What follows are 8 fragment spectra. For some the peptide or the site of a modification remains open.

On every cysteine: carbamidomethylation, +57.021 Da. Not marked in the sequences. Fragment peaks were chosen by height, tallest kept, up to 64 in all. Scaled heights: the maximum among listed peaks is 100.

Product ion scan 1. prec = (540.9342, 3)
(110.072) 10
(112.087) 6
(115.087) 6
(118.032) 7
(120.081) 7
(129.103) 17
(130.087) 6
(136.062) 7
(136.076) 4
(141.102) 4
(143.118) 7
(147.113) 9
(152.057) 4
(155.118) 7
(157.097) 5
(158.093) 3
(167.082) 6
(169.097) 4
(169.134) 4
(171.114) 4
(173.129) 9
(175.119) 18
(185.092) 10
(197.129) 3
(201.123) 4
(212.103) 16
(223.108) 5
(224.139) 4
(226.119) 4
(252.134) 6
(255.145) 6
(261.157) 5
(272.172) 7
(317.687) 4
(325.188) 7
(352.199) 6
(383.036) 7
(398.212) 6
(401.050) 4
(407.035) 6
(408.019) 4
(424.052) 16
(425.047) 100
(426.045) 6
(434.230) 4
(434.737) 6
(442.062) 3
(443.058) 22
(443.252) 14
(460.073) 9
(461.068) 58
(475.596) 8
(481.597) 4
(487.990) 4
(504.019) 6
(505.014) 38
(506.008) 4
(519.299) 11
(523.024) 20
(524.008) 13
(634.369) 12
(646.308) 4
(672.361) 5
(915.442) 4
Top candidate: VAPNIITVS(ph)PDSEAK, probability 0.65 or VAPNIIT(ph)VSPDSEAK, probability 0.25
Protein match: EDC4-like protein pdc1 beta-propeller domain-containing protein (NCU05375, V5IPU5)
Location: 414-428
Taxon: Neurospora crassa
Annotated peaks, assuming the first:
(110.072) 10 <?>
(112.087) 6 <?>
(115.087) 6 <?>
(118.032) 7 <?>
(120.081) 7 <?>
(129.103) 17 <y(1)-18>
(130.087) 6 <y(1)-17>
(136.062) 7 <?>
(136.076) 4 <?>
(141.102) 4 <?>
(143.118) 7 <a(2)>
(147.113) 9 <y(1)>
(152.057) 4 <?>
(155.118) 7 <?>
(157.097) 5 <?>
(158.093) 3 <?>
(167.082) 6 <?>
(169.097) 4 <?>
(169.134) 4 <?>
(171.114) 4 <b(2)>
(173.129) 9 <?>
(175.119) 18 <?>
(185.092) 10 <?>
(197.129) 3 <?>
(201.123) 4 <y(2)-17>
(212.103) 16 <?>
(223.108) 5 <?>
(224.139) 4 <?>
(226.119) 4 <?>
(252.134) 6 <?>
(255.145) 6 <?>
(261.157) 5 <?>
(272.172) 7 <?>
(317.687) 4 <?>
(325.188) 7 <?>
(352.199) 6 <?>
(383.036) 7 <?>
(398.212) 6 <?>
(401.050) 4 <?>
(407.035) 6 <?>
(408.019) 4 <?>
(424.052) 16 <?>
(425.047) 100 <?>
(426.045) 6 <?>
(434.230) 4 <y(4)>
(434.737) 6 <?>
(442.062) 3 <?>
(443.058) 22 <?>
(443.252) 14 <?>
(460.073) 9 <?>
(461.068) 58 <?>
(475.596) 8 <?>
(481.597) 4 <?>
(487.990) 4 <?>
(504.019) 6 <?>
(505.014) 38 <?>
(506.008) 4 <?>
(519.299) 11 <?>
(523.024) 20 <?>
(524.008) 13 <?>
(634.369) 12 <?>
(646.308) 4 <y(6)>
(672.361) 5 <?>
(915.442) 4 <y(9)-98>

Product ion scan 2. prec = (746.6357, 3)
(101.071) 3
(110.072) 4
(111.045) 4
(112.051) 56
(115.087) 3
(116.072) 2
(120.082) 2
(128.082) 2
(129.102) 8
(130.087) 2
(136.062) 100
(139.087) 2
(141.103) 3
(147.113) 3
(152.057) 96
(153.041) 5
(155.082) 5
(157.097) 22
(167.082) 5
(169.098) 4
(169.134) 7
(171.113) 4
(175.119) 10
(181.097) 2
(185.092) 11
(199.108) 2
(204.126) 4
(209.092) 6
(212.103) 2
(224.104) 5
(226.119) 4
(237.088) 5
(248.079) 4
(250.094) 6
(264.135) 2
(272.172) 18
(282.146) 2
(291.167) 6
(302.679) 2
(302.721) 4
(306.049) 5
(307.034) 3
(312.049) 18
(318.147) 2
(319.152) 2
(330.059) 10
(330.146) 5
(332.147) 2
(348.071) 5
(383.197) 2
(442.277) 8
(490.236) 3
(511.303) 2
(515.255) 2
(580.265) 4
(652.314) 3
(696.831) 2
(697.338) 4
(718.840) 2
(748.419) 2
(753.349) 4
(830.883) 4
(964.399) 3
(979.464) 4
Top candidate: SPPTPGS(ph)PYQS(ph)PTEHNEPR, probability 0.60 or SPPT(ph)PGSPYQS(ph)PTEHNEPR, probability 0.25 or S(ph)PPTPGSPYQS(ph)PTEHNEPR, probability 0.10
Protein match: Glucan synthesis regulatory protein (cot-2, P38678)
Location: 393-411
Taxon: Neurospora crassa
Annotated peaks, assuming the first:
(101.071) 3 <Q immonium>
(110.072) 4 <H immonium>
(111.045) 4 <?>
(112.051) 56 <?>
(115.087) 3 <?>
(116.072) 2 <?>
(120.082) 2 <?>
(128.082) 2 <?>
(129.102) 8 <?>
(130.087) 2 <?>
(136.062) 100 <?>
(139.087) 2 <?>
(141.103) 3 <?>
(147.113) 3 <?>
(152.057) 96 <?>
(153.041) 5 <?>
(155.082) 5 <?>
(157.097) 22 <a(2)>
(167.082) 5 <b(2)-18>
(169.098) 4 <?>
(169.134) 7 <?>
(171.113) 4 <?>
(175.119) 10 <y(1)>
(181.097) 2 <?>
(185.092) 11 <b(2)>
(199.108) 2 <?>
(204.126) 4 <?>
(209.092) 6 <?>
(212.103) 2 <?>
(224.104) 5 <?>
(226.119) 4 <?>
(237.088) 5 <?>
(248.079) 4 <?>
(250.094) 6 <?>
(264.135) 2 <b(3)-18>
(272.172) 18 <y(2)>
(282.146) 2 <b(3)>
(291.167) 6 <?>
(302.679) 2 <?>
(302.721) 4 <?>
(306.049) 5 <?>
(307.034) 3 <?>
(312.049) 18 <?>
(318.147) 2 <y(5)-17^2+>
(319.152) 2 <?>
(330.059) 10 <?>
(330.146) 5 <?>
(332.147) 2 <?>
(348.071) 5 <?>
(383.197) 2 <b(4)>
(442.277) 8 <?>
(490.236) 3 <y(8)^2+>
(511.303) 2 <?>
(515.255) 2 <y(4)>
(580.265) 4 <?>
(652.314) 3 <y(5)>
(696.831) 2 <?>
(697.338) 4 <?>
(718.840) 2 <y(12)-98^2+>
(748.419) 2 <?>
(753.349) 4 <?>
(830.883) 4 <?>
(964.399) 3 <b(9)>
(979.464) 4 <y(8)>

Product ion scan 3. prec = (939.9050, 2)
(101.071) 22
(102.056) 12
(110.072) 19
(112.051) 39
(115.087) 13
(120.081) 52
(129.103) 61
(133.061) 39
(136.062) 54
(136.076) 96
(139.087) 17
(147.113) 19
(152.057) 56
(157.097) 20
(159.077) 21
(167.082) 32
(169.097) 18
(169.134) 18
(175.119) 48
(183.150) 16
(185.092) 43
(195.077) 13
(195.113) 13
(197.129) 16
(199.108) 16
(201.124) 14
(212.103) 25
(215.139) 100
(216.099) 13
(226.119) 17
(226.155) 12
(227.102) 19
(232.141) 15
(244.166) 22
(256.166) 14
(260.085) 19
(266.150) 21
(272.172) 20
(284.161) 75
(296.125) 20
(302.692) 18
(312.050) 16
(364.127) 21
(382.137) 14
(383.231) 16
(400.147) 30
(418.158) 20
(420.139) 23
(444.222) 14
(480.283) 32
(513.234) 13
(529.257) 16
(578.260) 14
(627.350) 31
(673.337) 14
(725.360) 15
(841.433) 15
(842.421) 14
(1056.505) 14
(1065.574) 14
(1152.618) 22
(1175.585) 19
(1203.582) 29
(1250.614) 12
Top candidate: TGSGDLS(ph)GGVRSFPVS(ph)PV, probability 0.85 or anything else, probability 0.15
Precursor mass error: -0.4 ppm
Matched intensity: 31%
Protein match: Uncharacterized protein (NCU04227, Q1K6U6)
Location: 348-365
Taxon: Neurospora crassa
Annotated peaks:
(101.071) 22 <?>
(102.056) 12 <?>
(110.072) 19 <?>
(112.051) 39 <?>
(115.087) 13 <?>
(120.081) 52 <F immonium>
(129.103) 61 <?>
(133.061) 39 <?>
(136.062) 54 <?>
(136.076) 96 <?>
(139.087) 17 <?>
(147.113) 19 <?>
(152.057) 56 <?>
(157.097) 20 <?>
(159.077) 21 <b(2)>
(167.082) 32 <?>
(169.097) 18 <?>
(169.134) 18 <?>
(175.119) 48 <?>
(183.150) 16 <?>
(185.092) 43 <?>
(195.077) 13 <?>
(195.113) 13 <?>
(197.129) 16 <y(2)-18>
(199.108) 16 <?>
(201.124) 14 <?>
(212.103) 25 <?>
(215.139) 100 <y(2)>
(216.099) 13 <?>
(226.119) 17 <?>
(226.155) 12 <?>
(227.102) 19 <?>
(232.141) 15 <?>
(244.166) 22 <?>
(256.166) 14 <?>
(260.085) 19 <?>
(266.150) 21 <?>
(272.172) 20 <?>
(284.161) 75 <y(3)-98>
(296.125) 20 <?>
(302.692) 18 <?>
(312.050) 16 <?>
(364.127) 21 <y(3)-18>
(382.137) 14 <y(3)>
(383.231) 16 <y(4)-98>
(400.147) 30 <b(5)-18>
(418.158) 20 <b(5)>
(420.139) 23 <?>
(444.222) 14 <?>
(480.283) 32 <y(5)-98>
(513.234) 13 <b(6)-18>
(529.257) 16 <?>
(578.260) 14 <y(5)>
(627.350) 31 <y(6)-98>
(673.337) 14 <?>
(725.360) 15 <?>
(841.433) 15 <?>
(842.421) 14 <?>
(1056.505) 14 <b(12)-98>
(1065.574) 14 <?>
(1152.618) 22 <?>
(1175.585) 19 <?>
(1203.582) 29 <b(13)-98>
(1250.614) 12 <?>

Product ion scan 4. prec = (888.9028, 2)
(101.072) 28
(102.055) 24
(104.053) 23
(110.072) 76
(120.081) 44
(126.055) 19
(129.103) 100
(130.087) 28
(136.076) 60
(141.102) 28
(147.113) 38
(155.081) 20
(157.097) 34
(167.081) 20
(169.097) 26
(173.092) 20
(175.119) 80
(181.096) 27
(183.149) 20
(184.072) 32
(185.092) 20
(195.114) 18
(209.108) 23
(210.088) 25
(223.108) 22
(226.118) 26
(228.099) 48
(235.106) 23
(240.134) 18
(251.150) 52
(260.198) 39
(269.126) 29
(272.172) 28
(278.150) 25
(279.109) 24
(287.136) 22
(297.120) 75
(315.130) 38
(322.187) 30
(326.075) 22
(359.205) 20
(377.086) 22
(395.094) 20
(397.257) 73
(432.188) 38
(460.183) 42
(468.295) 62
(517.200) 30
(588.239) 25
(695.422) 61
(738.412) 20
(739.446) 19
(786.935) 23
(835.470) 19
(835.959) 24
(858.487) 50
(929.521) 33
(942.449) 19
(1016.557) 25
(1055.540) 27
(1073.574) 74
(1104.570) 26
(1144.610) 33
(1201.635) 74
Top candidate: SGT(ph)SYGAGSAYGGIAHLK, probability 0.60 or SGTS(ph)YGAGSAYGGIAHLK, probability 0.20 or S(ph)GTSYGAGSAYGGIAHLK, probability 0.15
Protein match: MHD domain-containing protein (NCU04427, Q7RZ47)
Location: 574-591
Taxon: Neurospora crassa
Annotated peaks, assuming the first:
(101.072) 28 <?>
(102.055) 24 <?>
(104.053) 23 <?>
(110.072) 76 <H immonium>
(120.081) 44 <?>
(126.055) 19 <?>
(129.103) 100 <y(1)-18>
(130.087) 28 <y(1)-17>
(136.076) 60 <Y immonium>
(141.102) 28 <?>
(147.113) 38 <y(1)>
(155.081) 20 <?>
(157.097) 34 <?>
(167.081) 20 <?>
(169.097) 26 <?>
(173.092) 20 <?>
(175.119) 80 <?>
(181.096) 27 <?>
(183.149) 20 <?>
(184.072) 32 <?>
(185.092) 20 <?>
(195.114) 18 <?>
(209.108) 23 <?>
(210.088) 25 <?>
(223.108) 22 <?>
(226.118) 26 <?>
(228.099) 48 <b(3)-98>
(235.106) 23 <?>
(240.134) 18 <?>
(251.150) 52 <?>
(260.198) 39 <y(2)>
(269.126) 29 <?>
(272.172) 28 <?>
(278.150) 25 <?>
(279.109) 24 <?>
(287.136) 22 <internal-AGSA>
(297.120) 75 <?>
(315.130) 38 <b(4)-98>
(322.187) 30 <internal-IAH>
(326.075) 22 <b(3)>
(359.205) 20 <?>
(377.086) 22 <?>
(395.094) 20 <b(4)-18>
(397.257) 73 <y(3)>
(432.188) 38 <?>
(460.183) 42 <?>
(468.295) 62 <y(4)>
(517.200) 30 <?>
(588.239) 25 <?>
(695.422) 61 <y(7)>
(738.412) 20 <?>
(739.446) 19 <?>
(786.935) 23 <?>
(835.470) 19 <?>
(835.959) 24 <?>
(858.487) 50 <y(8)>
(929.521) 33 <y(9)>
(942.449) 19 <?>
(1016.557) 25 <y(10)>
(1055.540) 27 <?>
(1073.574) 74 <y(11)>
(1104.570) 26 <?>
(1144.610) 33 <y(12)>
(1201.635) 74 <y(13)>

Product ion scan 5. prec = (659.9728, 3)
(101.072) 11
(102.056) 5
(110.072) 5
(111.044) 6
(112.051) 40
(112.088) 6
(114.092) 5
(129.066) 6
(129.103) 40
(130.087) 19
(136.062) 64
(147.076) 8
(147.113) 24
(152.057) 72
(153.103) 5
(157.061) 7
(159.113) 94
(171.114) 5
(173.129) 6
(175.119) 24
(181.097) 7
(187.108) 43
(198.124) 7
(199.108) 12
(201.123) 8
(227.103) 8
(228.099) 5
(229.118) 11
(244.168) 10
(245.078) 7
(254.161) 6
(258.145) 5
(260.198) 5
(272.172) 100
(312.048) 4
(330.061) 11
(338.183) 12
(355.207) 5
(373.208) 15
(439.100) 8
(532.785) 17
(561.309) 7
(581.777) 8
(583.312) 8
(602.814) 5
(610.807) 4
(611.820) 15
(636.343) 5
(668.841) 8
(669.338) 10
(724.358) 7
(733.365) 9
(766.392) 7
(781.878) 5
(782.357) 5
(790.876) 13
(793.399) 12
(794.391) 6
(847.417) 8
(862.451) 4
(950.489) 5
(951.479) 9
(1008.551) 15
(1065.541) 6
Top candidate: SVIDENGTPTSNGPRT(ph)PR, probability 0.90
Precursor mass error: +0.6 ppm
Matched intensity: 41%
Protein match: Condensin complex subunit 2 (NCU02828, Q7SCS0)
Location: 69-86
Taxon: Neurospora crassa
Annotated peaks:
(101.072) 11 <?>
(102.056) 5 <E immonium>
(110.072) 5 <?>
(111.044) 6 <?>
(112.051) 40 <?>
(112.088) 6 <R-17 immonium>
(114.092) 5 <?>
(129.066) 6 <?>
(129.103) 40 <?>
(130.087) 19 <?>
(136.062) 64 <?>
(147.076) 8 <?>
(147.113) 24 <?>
(152.057) 72 <?>
(153.103) 5 <?>
(157.061) 7 <?>
(159.113) 94 <a(2)>
(171.114) 5 <?>
(173.129) 6 <?>
(175.119) 24 <y(1)>
(181.097) 7 <?>
(187.108) 43 <b(2)>
(198.124) 7 <?>
(199.108) 12 <?>
(201.123) 8 <?>
(227.103) 8 <?>
(228.099) 5 <?>
(229.118) 11 <?>
(244.168) 10 <?>
(245.078) 7 <?>
(254.161) 6 <y(2)-18>
(258.145) 5 <?>
(260.198) 5 <?>
(272.172) 100 <y(2)>
(312.048) 4 <?>
(330.061) 11 <?>
(338.183) 12 <?>
(355.207) 5 <y(3)-98>
(373.208) 15 <?>
(439.100) 8 <?>
(532.785) 17 <y(10)-98^2+>
(561.309) 7 <?>
(581.777) 8 <y(10)^2+>
(583.312) 8 <y(11)-98^2+>
(602.814) 5 <?>
(610.807) 4 <?>
(611.820) 15 <y(12)-98^2+>
(636.343) 5 <?>
(668.841) 8 <y(13)-98^2+>
(669.338) 10 <y(13)-98^2+ M+1>
(724.358) 7 <?>
(733.365) 9 <y(14)-98^2+>
(766.392) 7 <?>
(781.878) 5 <?>
(782.357) 5 <y(14)^2+>
(790.876) 13 <y(15)-98^2+>
(793.399) 12 <?>
(794.391) 6 <?>
(847.417) 8 <y(16)-98^2+>
(862.451) 4 <?>
(950.489) 5 <?>
(951.479) 9 <?>
(1008.551) 15 <?>
(1065.541) 6 <?>

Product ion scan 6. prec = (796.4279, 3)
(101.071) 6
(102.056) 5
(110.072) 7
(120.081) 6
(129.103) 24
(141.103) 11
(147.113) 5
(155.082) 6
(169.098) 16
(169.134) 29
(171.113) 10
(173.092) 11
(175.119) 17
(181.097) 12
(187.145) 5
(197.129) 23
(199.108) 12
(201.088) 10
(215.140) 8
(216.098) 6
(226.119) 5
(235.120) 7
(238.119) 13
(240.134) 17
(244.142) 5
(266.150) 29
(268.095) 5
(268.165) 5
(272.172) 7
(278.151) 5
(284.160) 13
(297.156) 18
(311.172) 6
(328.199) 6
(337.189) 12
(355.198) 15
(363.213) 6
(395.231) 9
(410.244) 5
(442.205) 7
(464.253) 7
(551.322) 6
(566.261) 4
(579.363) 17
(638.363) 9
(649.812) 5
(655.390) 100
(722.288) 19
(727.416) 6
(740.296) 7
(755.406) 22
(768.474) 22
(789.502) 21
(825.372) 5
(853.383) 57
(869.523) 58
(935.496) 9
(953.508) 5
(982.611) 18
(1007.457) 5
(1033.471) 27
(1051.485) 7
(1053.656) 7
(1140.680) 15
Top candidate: RSS(ph)ESIIPTPVSAITIPAQIAR, probability 0.70 or RS(ph)SESIIPTPVSAITIPAQIAR, probability 0.15 or RSSES(ph)IIPTPVSAITIPAQIAR, probability 0.10
Protein match: Inheritance of peroxisomes protein 1 (NCU02359, Q7S4W7)
Location: 201-222
Taxon: Neurospora crassa
Annotated peaks, assuming the first:
(101.071) 6 <Q immonium>
(102.056) 5 <E immonium>
(110.072) 7 <?>
(120.081) 6 <?>
(129.103) 24 <?>
(141.103) 11 <internal-PA-28>
(147.113) 5 <?>
(155.082) 6 <?>
(169.098) 16 <internal-PA>
(169.134) 29 <internal-PV-28>
(171.113) 10 <internal-PT-28>
(173.092) 11 <?>
(175.119) 17 <y(1)>
(181.097) 12 <internal-PT-18>
(187.145) 5 <internal-IT-28>
(197.129) 23 <internal-PV>
(199.108) 12 <internal-PT>
(201.088) 10 <?>
(215.140) 8 <internal-IT>
(216.098) 6 <?>
(226.119) 5 <?>
(235.120) 7 <?>
(238.119) 13 <?>
(240.134) 17 <?>
(244.142) 5 <b(2)>
(266.150) 29 <internal-PVS-18>
(268.095) 5 <?>
(268.165) 5 <?>
(272.172) 7 <?>
(278.151) 5 <?>
(284.160) 13 <internal-PVS>
(297.156) 18 <internal-PAQ>
(311.172) 6 <?>
(328.199) 6 <y(6)^2+>
(337.189) 12 <?>
(355.198) 15 <internal-PVSA>
(363.213) 6 <?>
(395.231) 9 <internal-PTPV>
(410.244) 5 <internal-IPAQ>
(442.205) 7 <b(4)-98>
(464.253) 7 <?>
(551.322) 6 <?>
(566.261) 4 <b(10)-17^2+>
(579.363) 17 <?>
(638.363) 9 <y(6)-17>
(649.812) 5 <?>
(655.390) 100 <y(6)>
(722.288) 19 <b(6)-18>
(727.416) 6 <?>
(740.296) 7 <b(6)>
(755.406) 22 <b(7)-98>
(768.474) 22 <y(7)>
(789.502) 21 <?>
(825.372) 5 <?>
(853.383) 57 <b(7)>
(869.523) 58 <y(8)>
(935.496) 9 <?>
(953.508) 5 <b(9)-98>
(982.611) 18 <y(9)>
(1007.457) 5 <?>
(1033.471) 27 <b(9)-18>
(1051.485) 7 <b(9)>
(1053.656) 7 <y(10)>
(1140.680) 15 <y(11)>

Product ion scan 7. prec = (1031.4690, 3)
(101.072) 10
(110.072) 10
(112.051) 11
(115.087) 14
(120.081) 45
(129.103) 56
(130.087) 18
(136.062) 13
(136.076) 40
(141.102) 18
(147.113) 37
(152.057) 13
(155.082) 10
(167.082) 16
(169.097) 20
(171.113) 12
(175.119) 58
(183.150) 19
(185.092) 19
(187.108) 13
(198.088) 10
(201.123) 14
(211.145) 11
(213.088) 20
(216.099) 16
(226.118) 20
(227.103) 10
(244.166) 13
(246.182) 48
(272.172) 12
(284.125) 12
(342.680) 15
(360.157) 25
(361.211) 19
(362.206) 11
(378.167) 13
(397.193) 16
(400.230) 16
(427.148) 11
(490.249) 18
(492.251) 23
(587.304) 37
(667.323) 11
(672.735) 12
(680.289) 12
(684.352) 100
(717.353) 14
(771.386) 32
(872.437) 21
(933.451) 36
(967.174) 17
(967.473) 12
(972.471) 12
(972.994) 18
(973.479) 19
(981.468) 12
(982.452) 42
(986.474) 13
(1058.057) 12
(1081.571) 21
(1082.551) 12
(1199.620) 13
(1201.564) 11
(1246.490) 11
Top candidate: KKSISDLSEDSYAQSAT(ph)TNNTSPPPSMR, probability 0.20 or KKSISDLSEDSYAQS(ph)ATTNNTSPPPSMR, probability 0.20 or KKSIS(ph)DLSEDSYAQSATTNNTSPPPSMR, probability 0.10 or KKS(ph)ISDLSEDSYAQSATTNNTSPPPSMR, probability 0.10 or anything else, probability 0.40
Annotated peaks, assuming the first:
(101.072) 10 <Q immonium>
(110.072) 10 <?>
(112.051) 11 <?>
(115.087) 14 <?>
(120.081) 45 <?>
(129.103) 56 <b(2)^2+>
(130.087) 18 <?>
(136.062) 13 <?>
(136.076) 40 <Y immonium>
(141.102) 18 <?>
(147.113) 37 <?>
(152.057) 13 <?>
(155.082) 10 <?>
(167.082) 16 <?>
(169.097) 20 <?>
(171.113) 12 <?>
(175.119) 58 <y(1)>
(183.150) 19 <?>
(185.092) 19 <?>
(187.108) 13 <?>
(198.088) 10 <?>
(201.123) 14 <?>
(211.145) 11 <?>
(213.088) 20 <?>
(216.099) 16 <?>
(226.118) 20 <?>
(227.103) 10 <?>
(244.166) 13 <?>
(246.182) 48 <?>
(272.172) 12 <?>
(284.125) 12 <?>
(342.680) 15 <y(6)^2+>
(360.157) 25 <?>
(361.211) 19 <?>
(362.206) 11 <?>
(378.167) 13 <?>
(397.193) 16 <?>
(400.230) 16 <?>
(427.148) 11 <?>
(490.249) 18 <y(4)>
(492.251) 23 <?>
(587.304) 37 <y(5)>
(667.323) 11 <y(6)-17>
(672.735) 12 <?>
(680.289) 12 <?>
(684.352) 100 <y(6)>
(717.353) 14 <?>
(771.386) 32 <y(7)>
(872.437) 21 <y(8)>
(933.451) 36 <?>
(967.174) 17 <?>
(967.473) 12 <?>
(972.471) 12 <?>
(972.994) 18 <?>
(973.479) 19 <?>
(981.468) 12 <?>
(982.452) 42 <?>
(986.474) 13 <y(9)>
(1058.057) 12 <?>
(1081.571) 21 <?>
(1082.551) 12 <?>
(1199.620) 13 <?>
(1201.564) 11 <y(11)>
(1246.490) 11 <?>

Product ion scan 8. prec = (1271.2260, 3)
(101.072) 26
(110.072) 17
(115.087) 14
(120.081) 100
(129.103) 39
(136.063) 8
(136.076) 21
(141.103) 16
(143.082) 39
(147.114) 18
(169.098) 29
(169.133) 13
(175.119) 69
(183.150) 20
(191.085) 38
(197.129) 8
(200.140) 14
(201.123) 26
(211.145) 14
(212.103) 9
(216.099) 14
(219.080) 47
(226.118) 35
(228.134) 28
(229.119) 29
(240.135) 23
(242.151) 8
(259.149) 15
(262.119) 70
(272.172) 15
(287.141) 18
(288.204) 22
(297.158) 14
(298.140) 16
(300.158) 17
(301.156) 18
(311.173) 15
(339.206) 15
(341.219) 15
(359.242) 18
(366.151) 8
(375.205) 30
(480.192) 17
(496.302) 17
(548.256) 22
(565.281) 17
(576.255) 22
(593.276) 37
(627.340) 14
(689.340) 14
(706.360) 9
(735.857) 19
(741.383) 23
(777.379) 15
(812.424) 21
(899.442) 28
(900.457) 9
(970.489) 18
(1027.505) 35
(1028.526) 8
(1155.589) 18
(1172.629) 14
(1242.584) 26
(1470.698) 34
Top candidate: SMFNLLCVSETAQS(ph)PVTGAST(ph)PMSQGASANMHALR, probability 0.30 or SMFNLLCVS(ph)ETAQS(ph)PVTGASTPMSQGASANMHALR, probability 0.10 or SMFNLLCVS(ph)ETAQSPVTGAST(ph)PMSQGASANMHALR, probability 0.10 or SMFNLLCVSETAQSPVTGAS(ph)T(ph)PMSQGASANMHALR, probability 0.05 or anything else, probability 0.45
Annotated peaks, assuming the first:
(101.072) 26 <Q immonium>
(110.072) 17 <H immonium>
(115.087) 14 <?>
(120.081) 100 <F immonium>
(129.103) 39 <?>
(136.063) 8 <?>
(136.076) 21 <?>
(141.103) 16 <?>
(143.082) 39 <?>
(147.114) 18 <?>
(169.098) 29 <?>
(169.133) 13 <internal-PV-28>
(175.119) 69 <y(1)>
(183.150) 20 <?>
(191.085) 38 <a(2)>
(197.129) 8 <internal-PV>
(200.140) 14 <internal-NL-28>
(201.123) 26 <internal-VT>
(211.145) 14 <?>
(212.103) 9 <?>
(216.099) 14 <internal-SQ>
(219.080) 47 <b(2)>
(226.118) 35 <?>
(228.134) 28 <internal-NL>
(229.119) 29 <?>
(240.135) 23 <?>
(242.151) 8 <?>
(259.149) 15 <?>
(262.119) 70 <internal-FN>
(272.172) 15 <?>
(287.141) 18 <?>
(288.204) 22 <y(2)>
(297.158) 14 <?>
(298.140) 16 <?>
(300.158) 17 <?>
(301.156) 18 <?>
(311.173) 15 <?>
(339.206) 15 <?>
(341.219) 15 <internal-NLL>
(359.242) 18 <y(3)>
(366.151) 8 <b(3)>
(375.205) 30 <internal-FNL>
(480.192) 17 <b(4)>
(496.302) 17 <y(4)>
(548.256) 22 <?>
(565.281) 17 <a(5)>
(576.255) 22 <b(5)-17>
(593.276) 37 <b(5)>
(627.340) 14 <y(5)>
(689.340) 14 <b(6)-17>
(706.360) 9 <b(6)>
(735.857) 19 <y(14)^2+>
(741.383) 23 <y(6)>
(777.379) 15 <y(15)-98^2+>
(812.424) 21 <y(7)>
(899.442) 28 <y(8)>
(900.457) 9 <?>
(970.489) 18 <y(9)>
(1027.505) 35 <y(10)>
(1028.526) 8 <?>
(1155.589) 18 <?>
(1172.629) 14 <?>
(1242.584) 26 <?>
(1470.698) 34 <y(14)>

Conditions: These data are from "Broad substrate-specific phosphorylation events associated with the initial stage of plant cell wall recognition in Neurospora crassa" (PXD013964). In terms of species, the sample is from Neurospora crassa. Protein cleavage by trypsin. The experiment used Q Exactive as its mass spectrometer.